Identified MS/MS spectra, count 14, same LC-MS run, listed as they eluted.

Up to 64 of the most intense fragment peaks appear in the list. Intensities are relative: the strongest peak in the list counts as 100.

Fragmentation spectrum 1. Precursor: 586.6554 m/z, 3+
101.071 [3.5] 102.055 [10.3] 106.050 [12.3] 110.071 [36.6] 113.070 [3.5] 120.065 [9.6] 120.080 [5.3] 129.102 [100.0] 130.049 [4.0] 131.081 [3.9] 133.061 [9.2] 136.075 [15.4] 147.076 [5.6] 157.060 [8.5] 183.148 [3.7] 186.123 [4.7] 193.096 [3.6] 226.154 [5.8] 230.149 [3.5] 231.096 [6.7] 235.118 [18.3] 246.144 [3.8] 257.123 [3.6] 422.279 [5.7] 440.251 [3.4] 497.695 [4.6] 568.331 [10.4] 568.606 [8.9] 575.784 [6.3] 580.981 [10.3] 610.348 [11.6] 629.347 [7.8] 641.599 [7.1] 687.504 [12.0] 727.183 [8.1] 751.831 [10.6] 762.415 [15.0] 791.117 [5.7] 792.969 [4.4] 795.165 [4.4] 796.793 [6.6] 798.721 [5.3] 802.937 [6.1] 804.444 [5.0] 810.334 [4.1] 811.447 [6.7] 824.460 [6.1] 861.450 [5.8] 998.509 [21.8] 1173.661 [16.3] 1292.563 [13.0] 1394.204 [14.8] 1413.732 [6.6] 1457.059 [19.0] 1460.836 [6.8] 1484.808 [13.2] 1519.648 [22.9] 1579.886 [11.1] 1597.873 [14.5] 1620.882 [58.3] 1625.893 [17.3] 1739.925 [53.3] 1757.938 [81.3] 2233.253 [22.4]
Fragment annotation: 133.061 = y_1, 246.144 = y_2, 861.450 = y_8, 998.509 = y_9, 762.415 = y_14^2, 1620.882 = y_15, 235.118 = b_2, 1413.732 = b_13, 1625.893 = b_15, 440.251 = b_8-H2O^2, 580.981 = precursor-NH3^3, 1757.938 = precursor, 101.071 = imm Q, 110.071 = imm H
Assignment: HPGQIVKHGDIKCVLN, 0.99
Mods: none
Intensity explained: 34%
Cleavages seen: 7 of 15
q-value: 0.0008

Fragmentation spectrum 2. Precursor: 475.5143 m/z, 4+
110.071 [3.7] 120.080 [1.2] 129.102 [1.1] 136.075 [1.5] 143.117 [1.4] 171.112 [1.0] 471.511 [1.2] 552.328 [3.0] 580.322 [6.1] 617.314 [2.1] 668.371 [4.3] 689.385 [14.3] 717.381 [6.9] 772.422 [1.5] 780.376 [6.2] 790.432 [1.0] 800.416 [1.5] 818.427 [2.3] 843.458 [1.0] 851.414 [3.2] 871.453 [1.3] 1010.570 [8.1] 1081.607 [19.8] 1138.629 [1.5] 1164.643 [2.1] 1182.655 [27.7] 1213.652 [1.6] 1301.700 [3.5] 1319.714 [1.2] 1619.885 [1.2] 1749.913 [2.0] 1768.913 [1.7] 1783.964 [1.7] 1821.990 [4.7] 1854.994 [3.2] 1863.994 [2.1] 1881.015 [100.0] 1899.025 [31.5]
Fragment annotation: 668.371 = y_6, 1010.570 = y_9, 1081.607 = y_10, 1182.655 = y_11, 1319.714 = y_12, 580.322 = b_4, 717.381 = b_5, 818.427 = b_6, 1783.964 = b_15, 1164.643 = y_11-H2O, 1301.700 = y_12-H2O, 1768.913 = y_15-NH3, 800.416 = b_6-H2O, 871.453 = b_7-H2O, 1213.652 = b_10-H2O, 552.328 = a_4, 689.385 = a_5, 790.432 = a_6, 1899.025 = precursor, 110.071 = imm H, 120.080 = imm F, 136.075 = imm Y
Assignment: LRYFHTAVSRPGLREP, 0.90
Mods: none
Intensity explained: 52%
Cleavages seen: 6 of 15
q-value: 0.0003

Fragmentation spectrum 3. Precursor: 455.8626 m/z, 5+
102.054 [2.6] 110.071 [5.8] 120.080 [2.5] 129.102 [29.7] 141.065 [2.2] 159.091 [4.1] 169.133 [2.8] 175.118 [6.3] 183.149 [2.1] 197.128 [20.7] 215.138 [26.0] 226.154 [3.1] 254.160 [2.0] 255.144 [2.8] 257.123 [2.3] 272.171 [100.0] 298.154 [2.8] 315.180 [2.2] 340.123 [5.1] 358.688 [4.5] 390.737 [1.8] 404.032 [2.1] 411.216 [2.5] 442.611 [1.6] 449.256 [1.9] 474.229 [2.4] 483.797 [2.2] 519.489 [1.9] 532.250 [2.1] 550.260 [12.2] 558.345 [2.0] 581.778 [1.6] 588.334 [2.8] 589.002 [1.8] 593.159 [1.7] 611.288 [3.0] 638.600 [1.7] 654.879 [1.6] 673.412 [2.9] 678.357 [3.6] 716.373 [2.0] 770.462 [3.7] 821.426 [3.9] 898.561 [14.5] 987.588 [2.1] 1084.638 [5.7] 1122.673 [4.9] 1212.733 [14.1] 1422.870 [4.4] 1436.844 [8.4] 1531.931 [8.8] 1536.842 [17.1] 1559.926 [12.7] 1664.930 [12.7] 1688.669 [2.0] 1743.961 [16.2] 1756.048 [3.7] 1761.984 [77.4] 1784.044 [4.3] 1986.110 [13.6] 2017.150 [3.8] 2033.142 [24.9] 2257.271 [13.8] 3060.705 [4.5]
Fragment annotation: 175.118 = y_1, 272.171 = y_2, 474.229 = y_4, 611.288 = y_5, 821.426 = y_7, 411.216 = y_7^2, 2033.142 = y_16, 254.160 = y_2-H2O, 255.144 = y_2-NH3, 1122.673 = b_9-H2O, 654.879 = b_10-H2O^2, 1436.844 = b_11-H2O, 1784.044 = b_14-H2O, 1986.110 = b_16-H2O, 102.054 = a_1, 215.138 = a_2, 340.123 = int(HSD), 550.260 = int(PLHSD), 770.462 = int(PKFRQL), 110.071 = imm H, 120.080 = imm F, 159.091 = imm W
Assignment: ELPKFRQLKWKPLHSDPR, 0.90
Mods: none
Intensity explained: 43%
Cleavages seen: 6 of 17
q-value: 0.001

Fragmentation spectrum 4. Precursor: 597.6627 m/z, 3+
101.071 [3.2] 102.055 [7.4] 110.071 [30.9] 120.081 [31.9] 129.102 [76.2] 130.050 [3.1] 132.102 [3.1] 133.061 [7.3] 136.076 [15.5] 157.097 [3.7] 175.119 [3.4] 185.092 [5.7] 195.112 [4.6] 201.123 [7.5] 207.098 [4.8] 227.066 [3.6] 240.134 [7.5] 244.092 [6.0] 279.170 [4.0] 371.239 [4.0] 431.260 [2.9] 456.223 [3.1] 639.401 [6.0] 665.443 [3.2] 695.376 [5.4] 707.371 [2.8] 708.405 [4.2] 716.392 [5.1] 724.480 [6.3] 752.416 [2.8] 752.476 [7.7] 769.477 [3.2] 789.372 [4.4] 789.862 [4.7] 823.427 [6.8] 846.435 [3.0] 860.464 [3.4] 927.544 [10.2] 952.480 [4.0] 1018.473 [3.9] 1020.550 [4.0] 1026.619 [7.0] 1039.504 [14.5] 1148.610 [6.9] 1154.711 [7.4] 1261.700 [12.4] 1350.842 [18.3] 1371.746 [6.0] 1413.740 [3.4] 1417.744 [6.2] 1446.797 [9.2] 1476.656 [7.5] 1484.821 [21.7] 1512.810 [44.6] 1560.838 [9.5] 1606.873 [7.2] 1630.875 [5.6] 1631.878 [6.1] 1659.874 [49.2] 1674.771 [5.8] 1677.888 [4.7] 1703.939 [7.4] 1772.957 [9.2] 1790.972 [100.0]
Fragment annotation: 132.102 = y_1, 279.170 = y_2, 708.405 = y_6, 823.427 = y_7, 952.480 = y_8, 1039.504 = y_9, 1703.939 = y_15, 185.092 = b_2, 752.476 = b_7, 1413.740 = b_13, 707.371 = b_13^2, 1512.810 = b_14, 1659.874 = b_15, 157.097 = a_2, 724.480 = a_7, 1484.821 = a_14, 1631.878 = a_15, 1790.972 = precursor, 665.443 = int(PGRKLI), 102.055 = imm E, 120.081 = imm F
Assignment: SPGRKLISEDSRSVFL, 0.99
Mods: none
Intensity explained: 48%
Cleavages seen: 9 of 15
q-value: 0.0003

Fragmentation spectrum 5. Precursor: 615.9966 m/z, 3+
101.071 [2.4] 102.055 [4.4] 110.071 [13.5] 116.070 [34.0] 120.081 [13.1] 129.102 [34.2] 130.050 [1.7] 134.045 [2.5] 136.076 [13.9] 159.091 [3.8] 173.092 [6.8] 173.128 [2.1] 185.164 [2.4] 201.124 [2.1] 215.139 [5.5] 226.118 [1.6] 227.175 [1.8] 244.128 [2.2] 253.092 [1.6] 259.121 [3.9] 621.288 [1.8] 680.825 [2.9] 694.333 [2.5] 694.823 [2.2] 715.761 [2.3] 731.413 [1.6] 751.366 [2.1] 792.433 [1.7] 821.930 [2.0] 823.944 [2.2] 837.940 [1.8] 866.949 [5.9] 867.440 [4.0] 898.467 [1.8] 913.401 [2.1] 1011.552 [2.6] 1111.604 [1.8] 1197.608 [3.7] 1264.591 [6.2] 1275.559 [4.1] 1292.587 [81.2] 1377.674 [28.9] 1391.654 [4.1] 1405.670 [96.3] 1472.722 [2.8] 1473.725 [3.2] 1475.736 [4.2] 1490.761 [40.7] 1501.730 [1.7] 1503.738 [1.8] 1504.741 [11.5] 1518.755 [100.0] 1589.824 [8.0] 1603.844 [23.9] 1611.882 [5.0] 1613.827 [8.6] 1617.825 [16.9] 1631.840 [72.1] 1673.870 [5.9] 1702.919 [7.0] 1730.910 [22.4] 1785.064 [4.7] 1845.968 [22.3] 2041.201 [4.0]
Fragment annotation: 116.070 = y_1, 215.139 = y_2, 244.128 = b_2, 621.288 = b_5, 1292.587 = b_11, 1405.670 = b_12, 1518.755 = b_13, 1631.840 = b_14, 1730.910 = b_15, 226.118 = b_2-H2O, 1275.559 = b_11-NH3, 694.333 = b_12-H2O^2, 694.823 = b_12-NH3^2, 1501.730 = b_13-NH3, 751.366 = b_13-NH3^2, 1613.827 = b_14-H2O, 1264.591 = a_11, 1377.674 = a_12, 1490.761 = a_13, 1603.844 = a_14, 1702.919 = a_15, 1845.968 = precursor, 227.175 = int(II), 102.055 = imm E, 110.071 = imm H, 120.081 = imm F, 136.076 = imm Y
Assignment: KDEFTYEKGGHIILVP, 0.99
Mods: none
Intensity explained: 78%
Cleavages seen: 7 of 15
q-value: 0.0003

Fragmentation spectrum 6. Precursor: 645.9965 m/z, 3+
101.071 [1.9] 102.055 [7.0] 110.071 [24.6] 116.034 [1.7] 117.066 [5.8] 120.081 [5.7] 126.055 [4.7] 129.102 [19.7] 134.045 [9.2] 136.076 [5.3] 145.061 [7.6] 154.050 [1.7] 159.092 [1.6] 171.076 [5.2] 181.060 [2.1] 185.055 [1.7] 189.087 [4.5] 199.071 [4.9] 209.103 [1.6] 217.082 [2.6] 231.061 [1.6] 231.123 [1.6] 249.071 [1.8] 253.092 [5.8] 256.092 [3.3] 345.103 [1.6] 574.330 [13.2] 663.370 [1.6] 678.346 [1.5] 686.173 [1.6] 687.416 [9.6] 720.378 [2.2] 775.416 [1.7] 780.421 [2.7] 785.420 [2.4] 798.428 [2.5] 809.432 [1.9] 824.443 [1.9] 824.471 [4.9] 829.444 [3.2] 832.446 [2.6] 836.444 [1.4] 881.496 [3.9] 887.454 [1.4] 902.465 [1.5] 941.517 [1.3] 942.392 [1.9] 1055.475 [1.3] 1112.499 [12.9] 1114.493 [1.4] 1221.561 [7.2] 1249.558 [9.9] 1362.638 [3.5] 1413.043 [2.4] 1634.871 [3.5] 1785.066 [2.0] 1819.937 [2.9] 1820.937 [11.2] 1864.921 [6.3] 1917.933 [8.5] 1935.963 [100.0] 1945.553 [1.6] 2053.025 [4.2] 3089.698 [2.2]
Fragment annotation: 574.330 = y_5, 687.416 = y_6, 824.471 = y_7, 881.496 = y_8, 1634.871 = y_14, 1820.937 = y_16, 942.392 = b_8, 1055.475 = b_9, 1112.499 = b_10, 1249.558 = b_11, 1362.638 = b_12, 809.432 = y_14-NH3^2, 902.465 = y_16-NH3^2, 145.061 = a_2, 1221.561 = a_11, 1935.963 = precursor, 101.071 = imm Q, 102.055 = imm E, 110.071 = imm H, 120.081 = imm F, 136.076 = imm Y
Assignment: DGESRFYSLGHLSIQRA, 0.90
Mods: none
Intensity explained: 63%
Cleavages seen: 7 of 16
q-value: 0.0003

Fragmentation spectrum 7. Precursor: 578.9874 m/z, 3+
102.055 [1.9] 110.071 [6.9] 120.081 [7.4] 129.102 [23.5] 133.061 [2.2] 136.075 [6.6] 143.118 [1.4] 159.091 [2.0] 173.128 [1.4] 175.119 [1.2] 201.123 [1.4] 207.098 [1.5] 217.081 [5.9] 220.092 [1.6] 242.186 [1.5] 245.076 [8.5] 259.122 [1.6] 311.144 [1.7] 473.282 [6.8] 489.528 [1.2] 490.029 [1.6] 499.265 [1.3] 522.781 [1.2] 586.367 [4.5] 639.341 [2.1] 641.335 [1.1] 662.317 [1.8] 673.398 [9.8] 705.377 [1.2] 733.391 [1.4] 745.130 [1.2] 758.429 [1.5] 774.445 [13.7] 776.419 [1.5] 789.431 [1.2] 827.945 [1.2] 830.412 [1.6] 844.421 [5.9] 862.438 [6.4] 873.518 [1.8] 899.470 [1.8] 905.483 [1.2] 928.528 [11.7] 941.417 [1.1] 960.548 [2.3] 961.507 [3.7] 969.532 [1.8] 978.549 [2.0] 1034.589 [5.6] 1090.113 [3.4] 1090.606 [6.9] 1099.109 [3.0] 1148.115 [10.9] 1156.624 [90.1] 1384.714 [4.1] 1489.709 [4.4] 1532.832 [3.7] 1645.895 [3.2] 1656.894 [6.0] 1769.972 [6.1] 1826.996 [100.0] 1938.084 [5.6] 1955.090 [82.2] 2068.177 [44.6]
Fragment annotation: 473.282 = y_5, 586.367 = y_6, 673.398 = y_7, 774.445 = y_8, 873.518 = y_9, 960.548 = y_10, 662.317 = b_6, 862.438 = b_8, 961.507 = b_9, 1532.832 = b_15, 1645.895 = b_16, 844.421 = b_8-H2O, 522.781 = b_10-H2O^2, 136.075 = imm Y
Assignment: GPRSYTISVTSLGRGLA, 0.90
Mods: none
Intensity explained: 13%
Cleavages seen: 9 of 16
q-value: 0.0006

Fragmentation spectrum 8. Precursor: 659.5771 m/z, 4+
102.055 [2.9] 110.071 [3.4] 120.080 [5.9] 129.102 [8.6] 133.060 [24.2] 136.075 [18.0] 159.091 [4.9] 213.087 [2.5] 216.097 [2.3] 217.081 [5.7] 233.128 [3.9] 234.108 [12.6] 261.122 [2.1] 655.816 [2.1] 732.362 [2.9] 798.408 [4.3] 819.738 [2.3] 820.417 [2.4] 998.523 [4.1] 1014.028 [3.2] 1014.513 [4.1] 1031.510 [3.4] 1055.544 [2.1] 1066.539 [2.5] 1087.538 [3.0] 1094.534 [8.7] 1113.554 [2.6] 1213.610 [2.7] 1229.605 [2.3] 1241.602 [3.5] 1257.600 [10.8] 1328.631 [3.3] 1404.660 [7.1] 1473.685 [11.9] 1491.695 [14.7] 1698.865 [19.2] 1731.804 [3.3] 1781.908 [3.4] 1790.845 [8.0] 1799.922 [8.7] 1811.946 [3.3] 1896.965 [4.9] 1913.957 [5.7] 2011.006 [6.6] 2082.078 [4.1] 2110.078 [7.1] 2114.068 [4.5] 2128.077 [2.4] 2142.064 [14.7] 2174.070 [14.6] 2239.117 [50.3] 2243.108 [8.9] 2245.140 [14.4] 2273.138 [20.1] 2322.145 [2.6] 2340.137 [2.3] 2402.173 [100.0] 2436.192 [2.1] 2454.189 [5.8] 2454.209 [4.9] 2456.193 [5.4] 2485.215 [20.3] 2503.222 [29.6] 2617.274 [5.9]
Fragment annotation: 133.060 = y_1, 234.108 = y_2, 732.362 = y_6, 1031.510 = y_9, 261.122 = b_2, 1094.534 = b_9, 1257.600 = b_10, 1404.660 = b_11, 1491.695 = b_12, 1790.845 = b_15, 2174.070 = b_18, 1087.538 = b_18^2, 2273.138 = b_19, 2402.173 = b_20, 2503.222 = b_21, 216.097 = y_2-H2O, 217.081 = y_2-NH3, 1213.610 = y_11-H2O, 1913.957 = y_16-H2O, 1014.028 = y_17-H2O^2, 1014.513 = y_17-NH3^2, 2243.108 = y_19-NH3, 2454.209 = y_21-H2O, 1473.685 = b_12-H2O, 2485.215 = b_21-H2O, 233.128 = a_2, 1066.539 = a_9, 1229.605 = a_10, 2245.140 = a_19, 213.087 = int(PD), 102.055 = imm E, 110.071 = imm H, 120.080 = imm F, 136.075 = imm Y
Assignment: YPDSQIPRHYFSLGEIRNVETN, 0.99
Mods: none
Intensity explained: 66%
Cleavages seen: 12 of 21
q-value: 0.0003

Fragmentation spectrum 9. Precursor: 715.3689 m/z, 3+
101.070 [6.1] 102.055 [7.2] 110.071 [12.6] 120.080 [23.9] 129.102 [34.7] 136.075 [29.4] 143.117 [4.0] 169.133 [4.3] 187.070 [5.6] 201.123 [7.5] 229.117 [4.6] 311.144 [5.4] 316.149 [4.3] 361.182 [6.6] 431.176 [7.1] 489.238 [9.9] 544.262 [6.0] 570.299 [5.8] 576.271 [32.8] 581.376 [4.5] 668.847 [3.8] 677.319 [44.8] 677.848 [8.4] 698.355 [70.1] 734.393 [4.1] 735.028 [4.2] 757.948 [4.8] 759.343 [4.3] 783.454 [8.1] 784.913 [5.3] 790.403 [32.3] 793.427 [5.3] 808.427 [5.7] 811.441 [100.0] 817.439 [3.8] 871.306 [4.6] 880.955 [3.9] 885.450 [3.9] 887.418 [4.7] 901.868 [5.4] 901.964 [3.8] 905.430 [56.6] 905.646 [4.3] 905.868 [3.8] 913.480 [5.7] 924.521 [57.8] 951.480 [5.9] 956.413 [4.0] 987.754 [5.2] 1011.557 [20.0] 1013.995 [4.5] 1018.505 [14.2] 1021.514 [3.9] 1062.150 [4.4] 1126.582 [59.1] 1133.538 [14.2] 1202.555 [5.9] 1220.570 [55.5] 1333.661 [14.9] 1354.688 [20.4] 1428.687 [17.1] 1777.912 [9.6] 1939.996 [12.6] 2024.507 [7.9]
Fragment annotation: 361.182 = y_3, 489.238 = y_4, 576.271 = y_5, 677.319 = y_6, 790.403 = y_7, 905.430 = y_8, 1018.505 = y_9, 1133.538 = y_10, 1220.570 = y_11, 1333.661 = y_12, 570.299 = b_6, 698.355 = b_7, 811.441 = b_8, 924.521 = b_9, 1011.557 = b_10, 1126.582 = b_11, 1354.688 = b_13, 677.848 = b_13^2, 734.393 = b_14^2, 784.913 = b_15^2, 1939.996 = b_18, 187.070 = y_2-H2O, 887.418 = y_8-H2O, 1202.555 = y_11-H2O, 793.427 = b_8-H2O, 668.847 = b_13-H2O^2, 201.123 = int(LS), 229.117 = int(DL), 316.149 = int(LSD), 431.176 = int(SDLD), 101.070 = imm Q, 102.055 = imm E
Assignment: RPGSTAQILSDLDLTSQREG, 0.99
Mods: none
Intensity explained: 74%
Cleavages seen: 13 of 19
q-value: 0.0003

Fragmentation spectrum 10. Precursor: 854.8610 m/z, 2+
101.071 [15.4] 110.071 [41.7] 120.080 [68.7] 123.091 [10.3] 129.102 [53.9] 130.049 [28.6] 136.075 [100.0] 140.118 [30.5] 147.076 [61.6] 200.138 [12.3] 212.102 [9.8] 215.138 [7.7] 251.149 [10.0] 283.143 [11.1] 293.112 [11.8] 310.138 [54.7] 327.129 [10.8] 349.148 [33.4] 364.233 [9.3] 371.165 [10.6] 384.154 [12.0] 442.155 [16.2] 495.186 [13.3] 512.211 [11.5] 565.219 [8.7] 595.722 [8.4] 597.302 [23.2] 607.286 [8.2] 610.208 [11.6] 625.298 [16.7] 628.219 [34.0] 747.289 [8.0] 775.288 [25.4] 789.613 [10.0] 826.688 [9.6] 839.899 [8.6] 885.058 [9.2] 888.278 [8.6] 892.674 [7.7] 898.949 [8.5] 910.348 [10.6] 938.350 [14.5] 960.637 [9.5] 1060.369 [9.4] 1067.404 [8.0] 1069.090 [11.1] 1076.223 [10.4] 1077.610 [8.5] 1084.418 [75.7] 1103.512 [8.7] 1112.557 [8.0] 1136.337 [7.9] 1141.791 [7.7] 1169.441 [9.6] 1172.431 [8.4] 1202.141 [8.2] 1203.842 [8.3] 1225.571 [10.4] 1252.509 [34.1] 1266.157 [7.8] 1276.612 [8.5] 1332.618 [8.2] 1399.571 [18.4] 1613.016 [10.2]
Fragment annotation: 147.076 = y_1, 310.138 = y_2, 1084.418 = y_9, 349.148 = b_3, 512.211 = b_4, 625.298 = b_5, 1252.509 = b_11, 1399.571 = b_12, 130.049 = y_1-NH3, 293.112 = y_2-NH3, 1067.404 = y_9-NH3, 495.186 = b_4-NH3, 607.286 = b_5-H2O, 101.071 = a_1, 597.302 = a_5, 212.102 = int(PN), 327.129 = int(PND), 384.154 = int(GYY), 442.155 = int(PNDD), 628.219 = int(PNDDGE), 120.080 = imm F, 136.075 = imm Y
Assignment: QGYYLPNDDGEFYQ, 0.90
Mods: none
Intensity explained: 57%
Cleavages seen: 6 of 13
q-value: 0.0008

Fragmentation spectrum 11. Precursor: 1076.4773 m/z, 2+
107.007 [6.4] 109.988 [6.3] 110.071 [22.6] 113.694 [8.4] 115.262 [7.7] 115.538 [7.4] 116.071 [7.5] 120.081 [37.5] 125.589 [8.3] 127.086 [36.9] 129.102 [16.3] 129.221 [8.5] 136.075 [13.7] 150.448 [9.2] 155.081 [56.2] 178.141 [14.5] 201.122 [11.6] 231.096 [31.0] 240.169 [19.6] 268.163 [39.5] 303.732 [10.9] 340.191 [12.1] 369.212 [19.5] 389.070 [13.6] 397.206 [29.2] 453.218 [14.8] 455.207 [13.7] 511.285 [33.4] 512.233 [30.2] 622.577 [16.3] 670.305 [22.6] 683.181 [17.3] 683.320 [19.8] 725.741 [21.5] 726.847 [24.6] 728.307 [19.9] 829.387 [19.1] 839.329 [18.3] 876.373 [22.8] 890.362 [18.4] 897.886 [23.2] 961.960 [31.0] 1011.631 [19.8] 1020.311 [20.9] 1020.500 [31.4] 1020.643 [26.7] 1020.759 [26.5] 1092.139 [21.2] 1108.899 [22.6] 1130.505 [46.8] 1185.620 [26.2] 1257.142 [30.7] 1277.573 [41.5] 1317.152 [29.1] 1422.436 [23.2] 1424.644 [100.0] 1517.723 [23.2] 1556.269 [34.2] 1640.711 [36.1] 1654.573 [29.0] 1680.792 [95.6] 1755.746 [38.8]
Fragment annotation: 511.285 = y_4, 1130.505 = y_9, 1277.573 = y_10, 1424.644 = y_11, 1640.711 = y_13, 1755.746 = y_14, 155.081 = b_2, 268.163 = b_3, 397.206 = b_4, 512.233 = b_5, 728.307 = b_7, 127.086 = a_2, 240.169 = a_3, 369.212 = a_4, 455.207 = int(PLED), 110.071 = imm H, 120.081 = imm F
Assignment: GPLEDSEFFNQDDFHLLE, 0.90
Mods: none
Intensity explained: 40%
Cleavages seen: 8 of 17
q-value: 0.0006

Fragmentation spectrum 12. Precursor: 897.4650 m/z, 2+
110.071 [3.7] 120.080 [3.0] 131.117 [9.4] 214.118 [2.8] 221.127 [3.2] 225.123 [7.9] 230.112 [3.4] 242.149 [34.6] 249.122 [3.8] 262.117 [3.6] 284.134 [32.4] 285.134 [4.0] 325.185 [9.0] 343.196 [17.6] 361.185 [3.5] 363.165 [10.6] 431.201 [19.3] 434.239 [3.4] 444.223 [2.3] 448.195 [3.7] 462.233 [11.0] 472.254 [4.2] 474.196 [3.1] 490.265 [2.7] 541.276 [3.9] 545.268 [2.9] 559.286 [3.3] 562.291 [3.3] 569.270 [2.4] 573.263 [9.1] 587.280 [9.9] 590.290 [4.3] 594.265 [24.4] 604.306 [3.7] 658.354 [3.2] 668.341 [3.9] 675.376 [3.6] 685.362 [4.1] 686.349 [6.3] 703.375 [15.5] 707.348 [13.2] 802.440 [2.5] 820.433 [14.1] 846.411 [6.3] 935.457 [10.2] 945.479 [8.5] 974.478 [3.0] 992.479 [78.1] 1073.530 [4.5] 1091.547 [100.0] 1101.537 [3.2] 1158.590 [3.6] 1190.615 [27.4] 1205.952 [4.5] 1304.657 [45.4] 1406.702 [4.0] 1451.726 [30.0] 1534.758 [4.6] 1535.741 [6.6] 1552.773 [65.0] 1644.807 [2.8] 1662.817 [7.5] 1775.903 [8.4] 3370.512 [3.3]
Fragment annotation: 284.134 = y_2, 431.201 = y_3, 594.265 = y_4, 707.348 = y_5, 820.433 = y_6, 935.457 = y_7, 992.479 = y_8, 1091.547 = y_9, 1190.615 = y_10, 1304.657 = y_11, 1451.726 = y_12, 1552.773 = y_13, 242.149 = b_2, 343.196 = b_3, 490.265 = b_4, 604.306 = b_5, 703.375 = b_6, 802.440 = b_7, 1073.530 = y_9-H2O, 1534.758 = y_13-H2O, 1535.741 = y_13-NH3, 1662.817 = y_14-H2O, 225.123 = b_2-NH3, 325.185 = b_3-H2O, 472.254 = b_4-H2O, 587.280 = b_5-NH3, 685.362 = b_6-H2O, 686.349 = b_6-NH3, 675.376 = a_6, 214.118 = int(NV), 221.127 = int(TF-CO), 230.112 = int(QT), 249.122 = int(TF), 262.117 = int(FN), 285.134 = int(FH), 361.185 = int(FNV), 363.165 = int(TFN), 448.195 = int(YFH), 462.233 = int(TFNV), 110.071 = imm H, 120.080 = imm F
Assignment: IQTFNVVGDLLYFHQ, 0.99
Mods: none
Intensity explained: 87%
Cleavages seen: 12 of 14
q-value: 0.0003

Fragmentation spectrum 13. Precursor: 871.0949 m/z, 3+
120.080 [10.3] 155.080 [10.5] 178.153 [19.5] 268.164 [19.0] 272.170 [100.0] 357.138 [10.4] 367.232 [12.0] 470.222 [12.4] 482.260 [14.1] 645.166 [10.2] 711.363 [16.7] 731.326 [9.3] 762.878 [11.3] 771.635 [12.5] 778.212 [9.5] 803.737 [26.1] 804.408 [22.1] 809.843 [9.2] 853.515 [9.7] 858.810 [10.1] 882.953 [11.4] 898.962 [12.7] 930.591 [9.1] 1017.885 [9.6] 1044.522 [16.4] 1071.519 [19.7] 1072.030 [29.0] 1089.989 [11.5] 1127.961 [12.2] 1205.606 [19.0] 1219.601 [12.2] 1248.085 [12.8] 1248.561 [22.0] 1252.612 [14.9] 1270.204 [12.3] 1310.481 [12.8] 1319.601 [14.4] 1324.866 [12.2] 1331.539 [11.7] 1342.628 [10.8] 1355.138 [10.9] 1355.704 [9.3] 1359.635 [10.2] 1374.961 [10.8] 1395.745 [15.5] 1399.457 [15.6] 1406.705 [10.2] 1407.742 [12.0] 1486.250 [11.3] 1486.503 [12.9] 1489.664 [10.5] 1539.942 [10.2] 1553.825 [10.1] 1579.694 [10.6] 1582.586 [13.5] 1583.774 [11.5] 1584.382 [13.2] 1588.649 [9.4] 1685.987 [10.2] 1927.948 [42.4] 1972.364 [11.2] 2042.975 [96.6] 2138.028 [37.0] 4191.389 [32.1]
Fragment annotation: 272.170 = y_2, 731.326 = y_6, 711.363 = y_12^2, 882.953 = y_15^2, 1927.948 = y_16, 2042.975 = y_17, 1071.519 = y_18^2, 803.737 = y_21^3, 357.138 = b_4, 470.222 = b_5, 268.164 = int(PGL), 367.232 = int(PGLV), 482.260 = int(PGLVD), 1072.030 = y_18^2 13C
Assignment: DSPGLVDYTLEPLHMLVESQDPR, 0.90
Mods: none
Intensity explained: 39%
Cleavages seen: 9 of 22
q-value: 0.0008

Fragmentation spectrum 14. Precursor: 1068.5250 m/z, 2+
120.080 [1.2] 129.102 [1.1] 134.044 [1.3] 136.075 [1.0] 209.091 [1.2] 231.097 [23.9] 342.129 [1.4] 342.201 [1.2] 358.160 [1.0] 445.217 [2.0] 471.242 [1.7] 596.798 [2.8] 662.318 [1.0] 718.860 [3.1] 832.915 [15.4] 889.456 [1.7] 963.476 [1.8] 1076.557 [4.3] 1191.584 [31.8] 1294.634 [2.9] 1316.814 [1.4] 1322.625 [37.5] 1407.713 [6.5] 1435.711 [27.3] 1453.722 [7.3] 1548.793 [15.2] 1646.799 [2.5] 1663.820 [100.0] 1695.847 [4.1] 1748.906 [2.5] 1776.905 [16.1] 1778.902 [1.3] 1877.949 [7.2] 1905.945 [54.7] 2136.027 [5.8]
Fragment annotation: 134.044 = y_1, 231.097 = y_2, 445.217 = b_4, 963.476 = b_8, 1076.557 = b_9, 1191.584 = b_10, 1322.625 = b_11, 1435.711 = b_12, 1548.793 = b_13, 1663.820 = b_14, 1776.905 = b_15, 1905.945 = b_16, 342.129 = y_3-H2O, 1646.799 = b_14-NH3, 1294.634 = a_11, 1407.713 = a_12, 1748.906 = a_15, 1877.949 = a_16, 2136.027 = precursor, 342.201 = int(ILD), 358.160 = int(DLE), 471.242 = int(LDLE), 136.075 = imm Y
Assignment: (-17.03)-QVPHYRQALDMILDLEPD, 0.99
Mods: cyclisation to pyroglutamate on the N-terminus
Intensity explained: 89%
Cleavages seen: 11 of 17
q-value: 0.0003

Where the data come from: Species of origin: Bos taurus. Was there a digestion step? No, the peptides were measured without protease treatment.